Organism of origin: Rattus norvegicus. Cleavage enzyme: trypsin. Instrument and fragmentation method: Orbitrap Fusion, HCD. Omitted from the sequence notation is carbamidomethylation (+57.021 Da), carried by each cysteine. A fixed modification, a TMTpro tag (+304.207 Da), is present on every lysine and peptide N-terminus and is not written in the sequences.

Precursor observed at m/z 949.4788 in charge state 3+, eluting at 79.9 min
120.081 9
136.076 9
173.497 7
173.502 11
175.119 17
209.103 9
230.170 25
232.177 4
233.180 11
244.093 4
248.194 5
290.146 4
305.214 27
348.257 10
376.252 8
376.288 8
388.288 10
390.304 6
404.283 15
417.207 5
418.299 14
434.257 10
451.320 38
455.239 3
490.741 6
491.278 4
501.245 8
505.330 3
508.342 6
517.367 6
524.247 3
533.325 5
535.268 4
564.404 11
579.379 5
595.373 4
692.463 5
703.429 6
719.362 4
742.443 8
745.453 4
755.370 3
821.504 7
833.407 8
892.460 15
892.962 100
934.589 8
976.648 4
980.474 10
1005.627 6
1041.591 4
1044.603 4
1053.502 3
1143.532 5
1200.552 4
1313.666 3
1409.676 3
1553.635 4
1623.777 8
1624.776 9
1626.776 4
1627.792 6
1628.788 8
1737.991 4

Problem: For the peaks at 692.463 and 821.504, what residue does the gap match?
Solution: Spacing 129.041 -> glutamate (E), residue mass 129.043.

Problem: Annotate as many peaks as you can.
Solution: immonium F (120.081); immonium Y (136.076); tag ion (305.214); b1 (434.257); y1 (451.320); b2 (491.278); y2 (564.404); y3 (692.463); b5 (719.362); y4 (821.504); b6 (833.407); y5 (934.589); b7 (980.474); y6 (1005.627); b8 (1143.532); b9 (1200.552)

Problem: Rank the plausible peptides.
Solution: EGGGNNFYGEEM(ox)VHALEQLK - 0.99